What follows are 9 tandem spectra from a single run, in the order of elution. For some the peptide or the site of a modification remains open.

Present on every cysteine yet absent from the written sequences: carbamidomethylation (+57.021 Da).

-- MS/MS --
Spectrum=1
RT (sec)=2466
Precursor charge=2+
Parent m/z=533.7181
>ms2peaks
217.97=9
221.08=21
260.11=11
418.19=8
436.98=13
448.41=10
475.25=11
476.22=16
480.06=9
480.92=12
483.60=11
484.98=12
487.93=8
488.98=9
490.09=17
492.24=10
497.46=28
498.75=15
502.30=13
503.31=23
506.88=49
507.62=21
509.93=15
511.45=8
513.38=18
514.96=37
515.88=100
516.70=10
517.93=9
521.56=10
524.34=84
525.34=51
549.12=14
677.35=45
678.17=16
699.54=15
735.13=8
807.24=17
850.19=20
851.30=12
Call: TDDWTDDAK [probable, 85%]
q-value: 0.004
Ions assigned: 217.97 = y2; 448.41 = y4; 524.34 = p-H2O++; 549.12 = y5; 735.13 = y6; 850.19 = y7; 851.30 = y7 isotope

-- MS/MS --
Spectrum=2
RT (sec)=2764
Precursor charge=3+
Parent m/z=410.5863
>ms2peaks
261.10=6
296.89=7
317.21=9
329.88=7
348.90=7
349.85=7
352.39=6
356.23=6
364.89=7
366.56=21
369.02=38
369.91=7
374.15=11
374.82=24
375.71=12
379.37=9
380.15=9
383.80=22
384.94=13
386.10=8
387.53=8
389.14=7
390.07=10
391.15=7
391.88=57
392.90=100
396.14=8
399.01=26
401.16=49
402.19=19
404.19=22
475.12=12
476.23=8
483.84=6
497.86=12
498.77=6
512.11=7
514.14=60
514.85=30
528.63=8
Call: no reliable match

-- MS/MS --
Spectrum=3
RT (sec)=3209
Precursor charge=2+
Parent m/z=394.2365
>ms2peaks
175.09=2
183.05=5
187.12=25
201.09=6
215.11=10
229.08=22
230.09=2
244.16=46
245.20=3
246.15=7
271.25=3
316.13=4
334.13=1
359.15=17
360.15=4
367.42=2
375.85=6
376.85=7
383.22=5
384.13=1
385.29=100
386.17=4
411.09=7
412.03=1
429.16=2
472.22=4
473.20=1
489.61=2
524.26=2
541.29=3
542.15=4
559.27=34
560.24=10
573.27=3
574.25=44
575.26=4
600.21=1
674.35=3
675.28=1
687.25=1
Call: LDSLLAR [probable, 90%]
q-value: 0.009
Ions assigned: 175.09 = y1; 201.09 = a2; 229.08 = b2; 246.15 = y2; 316.13 = b3; 359.15 = y3; 360.15 = y3 isotope; 385.29 = p-H2O++; 411.09 = b4-H2O; 412.03 = b4-H2O isotope; 429.16 = b4; 472.22 = y4; 473.20 = y4 isotope; 524.26 = b5-H2O; 541.29 = y5-H2O; 559.27 = y5; 560.24 = y5 isotope; 674.35 = y6; 675.28 = y6 isotope

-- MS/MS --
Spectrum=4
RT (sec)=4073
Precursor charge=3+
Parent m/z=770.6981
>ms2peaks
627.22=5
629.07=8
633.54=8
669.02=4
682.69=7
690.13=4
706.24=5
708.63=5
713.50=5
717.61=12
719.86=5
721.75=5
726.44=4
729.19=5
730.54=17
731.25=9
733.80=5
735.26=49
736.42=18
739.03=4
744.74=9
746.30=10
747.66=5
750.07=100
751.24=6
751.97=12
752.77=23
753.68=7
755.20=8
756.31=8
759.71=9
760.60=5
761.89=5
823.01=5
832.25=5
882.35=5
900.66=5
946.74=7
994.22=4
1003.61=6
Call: TGFLEVTHCNRPAMFLCEK [uncertain, 60%]
Ions assigned: 633.54 = y10++

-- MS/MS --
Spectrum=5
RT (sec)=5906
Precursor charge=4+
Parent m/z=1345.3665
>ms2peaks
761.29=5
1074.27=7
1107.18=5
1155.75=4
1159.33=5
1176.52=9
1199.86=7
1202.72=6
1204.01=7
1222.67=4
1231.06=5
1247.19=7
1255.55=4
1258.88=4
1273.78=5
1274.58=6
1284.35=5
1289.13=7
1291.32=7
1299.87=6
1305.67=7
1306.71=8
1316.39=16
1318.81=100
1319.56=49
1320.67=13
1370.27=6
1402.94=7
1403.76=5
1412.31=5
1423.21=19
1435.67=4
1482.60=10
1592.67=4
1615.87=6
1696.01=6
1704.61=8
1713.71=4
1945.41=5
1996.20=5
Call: no peptide assigned

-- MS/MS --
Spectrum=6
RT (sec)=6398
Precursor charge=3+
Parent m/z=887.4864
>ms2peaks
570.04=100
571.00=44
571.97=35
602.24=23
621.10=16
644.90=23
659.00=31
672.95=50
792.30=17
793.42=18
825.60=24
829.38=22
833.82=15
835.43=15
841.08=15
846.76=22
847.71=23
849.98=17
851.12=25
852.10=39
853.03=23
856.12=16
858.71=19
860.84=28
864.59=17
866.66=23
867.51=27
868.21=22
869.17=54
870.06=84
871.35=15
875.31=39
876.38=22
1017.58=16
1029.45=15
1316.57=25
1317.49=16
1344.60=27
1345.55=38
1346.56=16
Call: VGPVLCVNHGIGIPSMTVVLEEVLK [favoured, 75%]
Ions assigned: 602.24 = b12++; 659.00 = b13++; 672.95 = y12++; 829.38 = y7; 835.43 = y23+++; 866.66 = b17++; 1029.45 = y9; 1316.57 = b13; 1317.49 = b13 isotope; 1344.60 = y12

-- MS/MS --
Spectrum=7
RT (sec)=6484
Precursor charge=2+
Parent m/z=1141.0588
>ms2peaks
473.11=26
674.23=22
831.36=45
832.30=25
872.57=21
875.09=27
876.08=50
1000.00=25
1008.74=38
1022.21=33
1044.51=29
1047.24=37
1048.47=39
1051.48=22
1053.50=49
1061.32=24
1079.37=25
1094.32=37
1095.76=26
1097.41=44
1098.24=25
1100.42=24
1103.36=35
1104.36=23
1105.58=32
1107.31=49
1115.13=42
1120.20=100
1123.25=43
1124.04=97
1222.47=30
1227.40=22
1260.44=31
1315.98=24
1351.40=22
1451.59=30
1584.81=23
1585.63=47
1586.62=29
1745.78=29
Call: FLFECPDISELVSAAEIANR [favoured, 65%]
Ions assigned: 473.11 = y4; 831.36 = y8; 832.30 = y8 isotope; 1022.21 = b8; 1351.40 = b11; 1584.81 = y15

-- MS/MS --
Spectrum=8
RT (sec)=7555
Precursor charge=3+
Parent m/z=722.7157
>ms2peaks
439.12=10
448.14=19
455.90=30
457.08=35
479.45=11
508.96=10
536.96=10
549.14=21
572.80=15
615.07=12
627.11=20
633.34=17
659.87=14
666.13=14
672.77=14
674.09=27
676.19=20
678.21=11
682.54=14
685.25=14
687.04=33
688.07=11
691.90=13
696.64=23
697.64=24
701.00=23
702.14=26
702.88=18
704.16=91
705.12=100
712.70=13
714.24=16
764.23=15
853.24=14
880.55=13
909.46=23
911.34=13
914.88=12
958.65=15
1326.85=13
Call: unknown

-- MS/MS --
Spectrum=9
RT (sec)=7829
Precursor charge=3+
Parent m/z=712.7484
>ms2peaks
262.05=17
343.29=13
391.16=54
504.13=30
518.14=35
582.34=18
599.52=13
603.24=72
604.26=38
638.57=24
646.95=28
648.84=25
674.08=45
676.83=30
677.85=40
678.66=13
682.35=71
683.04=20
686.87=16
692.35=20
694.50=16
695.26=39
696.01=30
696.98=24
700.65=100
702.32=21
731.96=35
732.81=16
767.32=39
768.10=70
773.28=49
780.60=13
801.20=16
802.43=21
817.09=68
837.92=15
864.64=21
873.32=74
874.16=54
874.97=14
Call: QPVPIPSYLLAIAVAVLESR [probable, 90%]
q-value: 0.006
Ions assigned: 262.05 = y2; 391.16 = y3; 504.13 = y4; 518.14 = b5-NH3; 603.24 = y5; 604.26 = y5 isotope; 646.95 = b12++; 682.35 = b13++; 702.32 = b7-NH3; 731.96 = b14++; 767.32 = b15++; 773.28 = y7; 801.20 = y15++; 817.09 = b16++; 864.64 = b17-H2O++; 873.32 = b17++

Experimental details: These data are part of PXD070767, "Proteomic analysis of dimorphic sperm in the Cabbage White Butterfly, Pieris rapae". The sample is from Pieris rapae rapae. The sample: health: wild-caught adult male. Digested with trypsin. Instrument used: Orbitrap Fusion Lumos. Fragmentation used: CID. Low-resolution MS/MS; allow 0.5 m/z on fragment masses.